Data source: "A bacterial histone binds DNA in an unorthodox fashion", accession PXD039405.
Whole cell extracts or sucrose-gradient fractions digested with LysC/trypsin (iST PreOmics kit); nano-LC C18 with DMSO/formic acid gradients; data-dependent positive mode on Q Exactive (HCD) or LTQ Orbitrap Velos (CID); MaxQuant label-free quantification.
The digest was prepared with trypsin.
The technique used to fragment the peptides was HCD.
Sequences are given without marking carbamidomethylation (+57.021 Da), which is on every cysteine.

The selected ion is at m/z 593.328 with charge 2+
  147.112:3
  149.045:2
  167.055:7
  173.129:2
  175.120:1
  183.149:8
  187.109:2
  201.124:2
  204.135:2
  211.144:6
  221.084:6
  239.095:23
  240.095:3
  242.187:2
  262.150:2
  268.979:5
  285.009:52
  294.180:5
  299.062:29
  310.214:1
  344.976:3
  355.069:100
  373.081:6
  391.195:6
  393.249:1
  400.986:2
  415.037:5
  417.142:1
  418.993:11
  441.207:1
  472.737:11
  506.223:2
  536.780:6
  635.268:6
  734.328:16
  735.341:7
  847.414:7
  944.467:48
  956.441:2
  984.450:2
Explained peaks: 175.120 y1 +R, 262.150 y2 +S, 391.195 y3 +E, 506.223 y4 +D, 635.268 y5 +E, 734.328 y6 +V, 847.414 y7 +L, 944.467 y8 +P, 472.737 y8²⁺, 536.780 y9²⁺ +K, 242.187 b2 +IK, 310.214 int. PLV
Matches: {"IKPLVEDESR": "99%"}
PTMs: none
Elemental formula: C51H88N14O18
Protein match: tRNA 2-selenouridine synthase (selU, Q6MK43)
Protein positions: 215-224
Protein's organism: Bdellovibrio bacteriovorus
Stretches of unproven order: none